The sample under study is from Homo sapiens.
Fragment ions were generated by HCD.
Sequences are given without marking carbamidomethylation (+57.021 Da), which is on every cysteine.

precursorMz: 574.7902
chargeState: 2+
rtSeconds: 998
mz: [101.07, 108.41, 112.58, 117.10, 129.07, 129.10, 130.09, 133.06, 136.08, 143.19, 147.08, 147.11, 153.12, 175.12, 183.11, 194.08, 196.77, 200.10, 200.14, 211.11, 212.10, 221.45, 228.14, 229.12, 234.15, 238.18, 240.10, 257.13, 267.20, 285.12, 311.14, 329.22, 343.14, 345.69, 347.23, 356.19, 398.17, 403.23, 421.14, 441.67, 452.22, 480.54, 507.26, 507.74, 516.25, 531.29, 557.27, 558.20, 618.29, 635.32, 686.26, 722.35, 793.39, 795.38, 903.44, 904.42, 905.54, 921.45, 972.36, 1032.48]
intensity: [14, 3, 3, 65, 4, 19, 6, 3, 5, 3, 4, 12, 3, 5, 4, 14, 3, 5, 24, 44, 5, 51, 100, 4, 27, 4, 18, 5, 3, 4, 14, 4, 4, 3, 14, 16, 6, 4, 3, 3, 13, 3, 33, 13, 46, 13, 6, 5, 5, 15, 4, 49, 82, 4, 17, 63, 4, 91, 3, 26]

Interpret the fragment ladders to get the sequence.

In neutral form, the 2+ precursor at m/z 574.7902 has a mass of 1147.566 Da.

y series, C-terminal end first, starting from the mass of water plus a proton (19.018):
y1 147.11: +128.09 = K
y2 234.15: +87.04 = S
y3 347.23: +113.08 = L/I
y4 507.26: +160.03 = C(+57.02)
y5 635.32: +128.06 = Q
y6 722.35: +87.03 = S
y7 793.39: +71.04 = A
y8 921.45: +128.06 = Q
From the final y ion to the full peptide (MH+): 227.12 = possibly A + R, or L/I + N, or Q + V

Starting from a proton (1.007), the b series reads from the N-terminus:
b2 228.14: +227.13 = possibly A + R, or L/I + N, or Q + V
b3 356.19: +128.05 = Q

So far the sequence reads <gap 227.13>QASQCLSK, with masses in place of the unread parts. Any L could be I.

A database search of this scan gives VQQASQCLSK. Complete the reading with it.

The gap of 227.13 is VQ, calculated 227.127.
Calculated mass 1147.566 Da; observed 1147.566 Da.

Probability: 99%
Peak annotations: imm Q (101.07), y1-H2O (129.10), y1-NH3 (130.09), y1 (147.11), int QA (200.10), a2 (200.14), b2-NH3 (211.11), b2 (228.14), y2 (234.15), int QQ (257.13), y3-H2O (329.22), y3 (347.23), b3 (356.19), y8-H2O^2+ (452.22), y4 (507.26), y9-H2O^2+ (516.25), y5-NH3 (618.29), y5 (635.32), y6 (722.35), y7 (793.39), y8-H2O (903.44), y8-NH3 (904.42), y8 (921.45), y9-NH3 (1032.48)